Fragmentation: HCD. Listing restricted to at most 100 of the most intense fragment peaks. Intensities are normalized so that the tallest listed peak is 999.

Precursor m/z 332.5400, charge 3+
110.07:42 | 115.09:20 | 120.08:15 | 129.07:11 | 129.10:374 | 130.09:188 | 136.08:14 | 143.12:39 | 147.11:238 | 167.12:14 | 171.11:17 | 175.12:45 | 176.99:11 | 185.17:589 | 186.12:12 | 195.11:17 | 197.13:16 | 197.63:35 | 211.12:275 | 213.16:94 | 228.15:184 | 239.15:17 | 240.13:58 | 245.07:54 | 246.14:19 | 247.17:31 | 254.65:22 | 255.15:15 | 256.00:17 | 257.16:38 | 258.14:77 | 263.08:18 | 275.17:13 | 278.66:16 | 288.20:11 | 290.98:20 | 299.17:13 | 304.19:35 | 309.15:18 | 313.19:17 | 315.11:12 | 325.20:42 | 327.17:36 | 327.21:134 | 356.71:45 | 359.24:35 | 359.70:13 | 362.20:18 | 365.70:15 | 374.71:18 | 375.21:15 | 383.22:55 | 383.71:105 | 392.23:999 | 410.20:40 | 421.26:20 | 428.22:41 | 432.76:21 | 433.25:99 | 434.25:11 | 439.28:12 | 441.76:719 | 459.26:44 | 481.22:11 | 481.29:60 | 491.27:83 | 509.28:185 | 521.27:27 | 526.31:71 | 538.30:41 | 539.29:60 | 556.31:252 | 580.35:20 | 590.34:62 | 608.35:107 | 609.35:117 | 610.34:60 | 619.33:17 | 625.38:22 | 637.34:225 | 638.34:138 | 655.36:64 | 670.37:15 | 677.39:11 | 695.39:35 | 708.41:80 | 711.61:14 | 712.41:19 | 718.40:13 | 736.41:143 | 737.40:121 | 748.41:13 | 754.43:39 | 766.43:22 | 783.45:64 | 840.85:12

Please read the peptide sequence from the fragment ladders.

The 3+ precursor at m/z 332.5400 corresponds to a neutral mass of 994.598 Da.

Reading from the C-terminal end, the y series starts at water plus a proton (19.018):
y1 147.11: +128.09 = K
y2 275.17: +128.06 = Q
y3 362.20: +87.03 = S
y4 459.26: +97.06 = P
y5 556.31: +97.05 = P
y6 712.41: +156.10 = R
y7 783.45: +71.04 = A
End of the y ladder to MH+: 212.16 = a gap that fits L/I + V (order open)

Together the steps give [212.16 Da]ARPPSQK, with each open stretch written as its mass.

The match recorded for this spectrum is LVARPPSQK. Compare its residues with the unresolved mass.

LV accounts for the 212.16 gap (calc. 212.152).
Peptide mass: 994.592 Da (calculated).

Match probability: 99%
Peak annotations: 129.10 y1-H2O | 130.09 y1-NH3 | 143.12 internal VA-CO | 147.11 y1 | 167.12 internal PP-CO | 171.11 internal VA | 185.17 a2 | 195.11 internal PP | 213.16 b2 | 228.15 internal AR | 257.16 y2-H2O | 258.14 y2-NH3 | 275.17 y2 | 278.66 y5++ | 325.20 internal ARP | 327.21 internal VAR | 356.71 y6++ | 362.20 y3 | 383.22 y7-H2O++ | 383.71 y7-NH3++ | 392.23 y7++ | 410.20 internal PPSQ | 432.76 y8-H2O++ | 441.76 y8++ | 459.26 y4 | 538.30 y5-H2O | 539.29 y5-NH3 | 556.31 y5 | 695.39 y6-NH3 | 712.41 y6 | 766.43 y7-NH3 | 783.45 y7